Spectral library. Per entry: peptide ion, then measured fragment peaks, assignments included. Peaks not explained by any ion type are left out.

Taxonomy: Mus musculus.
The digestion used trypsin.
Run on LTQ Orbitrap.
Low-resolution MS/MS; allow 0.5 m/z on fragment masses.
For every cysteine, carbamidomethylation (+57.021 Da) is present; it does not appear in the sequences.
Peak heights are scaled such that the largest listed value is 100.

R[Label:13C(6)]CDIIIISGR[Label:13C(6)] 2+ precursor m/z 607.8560
308.15 : 9 y3-NH3
325.29 : 8 y3
421.27 : 10 b3-NH3 or y4-NH3
438.25 : 63 b3 or y4
598.78 : 91 p-H2O^2
664.61 : 19 y6
777.51 : 100 y7
873.60 : 10 b7-NH3
890.62 : 23 b7
891.45 : 6 b7 isotope
892.65 : 6 y8
977.54 : 15 b8
1034.42 : 10 b9
1052.44 : 51 y9
Match probability: 0.99